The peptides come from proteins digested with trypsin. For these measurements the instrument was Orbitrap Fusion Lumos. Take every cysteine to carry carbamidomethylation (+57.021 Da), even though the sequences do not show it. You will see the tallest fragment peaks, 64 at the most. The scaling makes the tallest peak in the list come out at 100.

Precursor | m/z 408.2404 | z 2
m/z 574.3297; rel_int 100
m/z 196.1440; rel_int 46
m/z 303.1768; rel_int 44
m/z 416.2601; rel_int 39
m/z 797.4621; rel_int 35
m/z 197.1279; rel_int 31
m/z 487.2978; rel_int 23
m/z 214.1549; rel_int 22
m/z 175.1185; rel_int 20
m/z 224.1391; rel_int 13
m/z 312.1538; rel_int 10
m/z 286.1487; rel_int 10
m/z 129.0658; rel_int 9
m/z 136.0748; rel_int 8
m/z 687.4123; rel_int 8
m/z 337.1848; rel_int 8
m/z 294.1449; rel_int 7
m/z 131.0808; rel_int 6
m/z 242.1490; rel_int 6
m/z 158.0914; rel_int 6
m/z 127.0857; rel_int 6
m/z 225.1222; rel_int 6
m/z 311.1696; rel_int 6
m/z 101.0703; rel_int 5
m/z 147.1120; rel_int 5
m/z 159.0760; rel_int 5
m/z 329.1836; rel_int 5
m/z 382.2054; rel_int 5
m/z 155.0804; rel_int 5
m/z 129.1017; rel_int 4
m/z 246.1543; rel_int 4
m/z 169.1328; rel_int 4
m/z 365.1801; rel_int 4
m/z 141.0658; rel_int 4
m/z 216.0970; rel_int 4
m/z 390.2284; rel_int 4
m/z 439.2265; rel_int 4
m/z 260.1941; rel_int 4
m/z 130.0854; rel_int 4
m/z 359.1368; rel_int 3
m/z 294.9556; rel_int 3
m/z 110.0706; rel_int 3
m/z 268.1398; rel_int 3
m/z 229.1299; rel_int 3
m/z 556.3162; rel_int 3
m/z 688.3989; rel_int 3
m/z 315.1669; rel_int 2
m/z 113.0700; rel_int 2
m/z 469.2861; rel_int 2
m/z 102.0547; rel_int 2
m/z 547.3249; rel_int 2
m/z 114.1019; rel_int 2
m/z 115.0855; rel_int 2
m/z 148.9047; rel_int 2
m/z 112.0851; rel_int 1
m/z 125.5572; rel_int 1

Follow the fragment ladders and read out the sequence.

Precursor record: m/z 408.2404 | charge 2+ | neutral mass 814.466 Da.

Reading the y ions from the C-terminus, with water plus a proton (19.018) as the start:
y1 175.1185: +156.1007 = R
y2 246.1543: +71.0358 = A
y3 303.1768: +57.0225 = G
y4 416.2601: +113.0833 = L/I
y5 487.2978: +71.0377 = A
y6 574.3297: +87.0319 = S
y7 687.4123: +113.0826 = L/I
End of the y ladder to MH+: 128.06 = Q

b series | from N-terminus | start H+ (1.007):
b2 242.1490: +241.1417 = maybe L/I + Q; order not shown
b3 329.1836: +87.0346 = S

The matched peptide reads QLSALGAR and has a calculated mass of 814.466 Da. Caveat: nothing in these steps tells L from I.

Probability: 99%
Peak labels: y1 at 175.1185; y2 at 246.1543; y3 at 303.1768; y4 at 416.2601; y5 at 487.2978; y6 at 574.3297; y7 at 687.4123; b2 at 242.1490; b3 at 329.1836; y1-NH3 at 158.0914; y2-NH3 at 229.1299; y3-NH3 at 286.1487; y6-H2O at 556.3162; b2-H2O at 224.1391; b2-NH3 at 225.1222; b3-H2O at 311.1696; b3-NH3 at 312.1538; b4-H2O at 382.2054; a1 at 101.0703; a2 at 214.1549; int. GA at 129.0658; int. SA-CO at 131.0808; int. SA-H2O at 141.0658; int. SA at 159.0760; imm. R-NH3 at 112.0851